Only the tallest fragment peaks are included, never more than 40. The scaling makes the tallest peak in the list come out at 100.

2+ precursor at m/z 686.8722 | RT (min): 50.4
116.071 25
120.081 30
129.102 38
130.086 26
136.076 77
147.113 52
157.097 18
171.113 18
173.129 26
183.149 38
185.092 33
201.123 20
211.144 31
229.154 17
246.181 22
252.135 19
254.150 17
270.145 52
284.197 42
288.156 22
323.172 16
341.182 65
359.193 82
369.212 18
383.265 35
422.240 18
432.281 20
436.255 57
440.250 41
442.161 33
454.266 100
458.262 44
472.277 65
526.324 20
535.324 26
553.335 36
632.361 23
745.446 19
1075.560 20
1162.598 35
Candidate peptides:
* LPSSNELAEATIK (confidence 0.99)
Modifications: none
Precursor mass error: +3.8 ppm
Intensity explained: 22%
Bonds covered: 6 of 12
Measured neutral mass: 1371.730 Da
Order taken from the database: L1-P2, S4-E6, A8-E9, A10-I12
Identified fragments: 147.113: y1, 129.102: y1-H2O, 183.149: a2, 1162.598: y11, 211.144: b2, 130.086: y1-NH3, 632.361: y6, 1075.560: y10, 432.281: y4, 745.446: y7

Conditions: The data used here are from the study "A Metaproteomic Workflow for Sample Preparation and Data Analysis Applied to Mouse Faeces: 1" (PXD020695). Sample details: organism: mouse gut metagenome; material: faeces. Digestion of the proteins employed trypsin. Fragmentation by HCD; spectra measured on Q Exactive HF.